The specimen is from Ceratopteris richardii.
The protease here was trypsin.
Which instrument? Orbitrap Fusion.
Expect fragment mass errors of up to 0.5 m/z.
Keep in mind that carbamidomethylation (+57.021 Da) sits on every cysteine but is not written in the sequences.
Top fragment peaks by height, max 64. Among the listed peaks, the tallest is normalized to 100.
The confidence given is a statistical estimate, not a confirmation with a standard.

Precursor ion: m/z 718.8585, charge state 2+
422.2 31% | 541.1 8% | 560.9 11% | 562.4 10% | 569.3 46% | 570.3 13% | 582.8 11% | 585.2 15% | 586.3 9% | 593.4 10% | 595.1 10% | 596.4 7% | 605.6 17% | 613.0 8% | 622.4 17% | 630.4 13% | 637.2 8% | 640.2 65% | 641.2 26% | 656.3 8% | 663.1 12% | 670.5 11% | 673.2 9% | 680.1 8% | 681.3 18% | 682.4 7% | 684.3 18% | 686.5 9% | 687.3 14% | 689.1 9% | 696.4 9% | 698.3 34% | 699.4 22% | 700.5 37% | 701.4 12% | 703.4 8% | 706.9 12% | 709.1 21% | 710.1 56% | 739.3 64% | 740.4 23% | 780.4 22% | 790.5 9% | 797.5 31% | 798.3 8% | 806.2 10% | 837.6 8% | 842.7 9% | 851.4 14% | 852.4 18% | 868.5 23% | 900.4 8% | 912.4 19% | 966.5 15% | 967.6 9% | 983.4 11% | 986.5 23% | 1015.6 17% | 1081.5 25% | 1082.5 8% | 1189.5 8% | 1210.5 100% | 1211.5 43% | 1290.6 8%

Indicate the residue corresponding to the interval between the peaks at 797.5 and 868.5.
Observed 71.0, residue mass 71.0, matched to alanine (A).

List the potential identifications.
{"IIEDNIVAFCDK": 0.99}

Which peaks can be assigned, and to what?
y3 422.2; y4 569.3; y4 M+1 570.3; b5 585.2; y5 640.2; y5 M+1 641.2; b6-17 681.3; b6-17 M+1 682.4; b6 698.3; prec-18(2+) 710.1; y6 739.3; y6 M+1 740.4; b7-17 780.4; b7 797.5; b7 M+1 798.3; b8-17 851.4; y7 852.4; b8 868.5; y8 966.5; y8 M+1 967.6; b9 1015.6; y9 1081.5; y9 M+1 1082.5; y10 1210.5; y10 M+1 1211.5; b11 1290.6